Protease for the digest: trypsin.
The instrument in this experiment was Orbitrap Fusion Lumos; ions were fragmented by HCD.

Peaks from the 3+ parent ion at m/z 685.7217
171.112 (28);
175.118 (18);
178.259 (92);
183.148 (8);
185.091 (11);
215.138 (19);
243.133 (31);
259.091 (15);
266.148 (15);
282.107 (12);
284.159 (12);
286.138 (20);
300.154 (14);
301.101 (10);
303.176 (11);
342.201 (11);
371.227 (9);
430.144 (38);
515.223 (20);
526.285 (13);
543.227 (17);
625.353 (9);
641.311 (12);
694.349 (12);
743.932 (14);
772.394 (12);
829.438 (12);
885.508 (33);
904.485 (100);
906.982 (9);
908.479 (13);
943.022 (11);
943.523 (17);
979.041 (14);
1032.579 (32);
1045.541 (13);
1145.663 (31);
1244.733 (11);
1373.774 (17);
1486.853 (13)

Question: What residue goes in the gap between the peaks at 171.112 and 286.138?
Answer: They sit 115.026 apart, and that matches aspartate (D) (residue mass 115.027).

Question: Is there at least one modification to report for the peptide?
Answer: No, there is none to report.

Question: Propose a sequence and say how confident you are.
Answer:
* VADPSVLEVLKPIVYEQR [99%]

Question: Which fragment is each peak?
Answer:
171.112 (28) [b2];
175.118 (18) [y1];
178.259 (92) [unknown];
183.148 (8) [unknown];
185.091 (11) [int(PS)];
215.138 (19) [int(LE-CO)];
243.133 (31) [int(LE)];
259.091 (15) [unknown];
266.148 (15) [int(PSV-H2O)];
282.107 (12) [unknown];
284.159 (12) [int(PSV)];
286.138 (20) [b3];
300.154 (14) [unknown];
301.101 (10) [unknown];
303.176 (11) [y2];
342.201 (11) [int(VLE)];
371.227 (9) [unknown];
430.144 (38) [unknown];
515.223 (20) [unknown];
526.285 (13) [int(PSVLE)];
543.227 (17) [unknown];
625.353 (9) [int(PSVLEV)];
641.311 (12) [unknown];
694.349 (12) [y5];
743.932 (14) [y12 2+];
772.394 (12) [unknown];
829.438 (12) [unknown];
885.508 (33) [y15 2+];
904.485 (100) [y7];
906.982 (9) [unknown];
908.479 (13) [unknown];
943.022 (11) [y16 2+];
943.523 (17) [y16 2+ isotope];
979.041 (14) [unknown];
1032.579 (32) [y8];
1045.541 (13) [unknown];
1145.663 (31) [y9];
1244.733 (11) [y10];
1373.774 (17) [y11];
1486.853 (13) [y12]

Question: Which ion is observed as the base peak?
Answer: The ion at m/z 904.485 is y7, corresponding to the last 7 residues (PIVYEQR), charge 1+.

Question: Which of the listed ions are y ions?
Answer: y1, y2, y5, y7, y8, y9, y10, y11, y12, y15 and y16.

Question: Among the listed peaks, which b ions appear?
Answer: b2 and b3.

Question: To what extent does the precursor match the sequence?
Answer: The calculated m/z comes out at 685.7210, for an error of +1.0 ppm.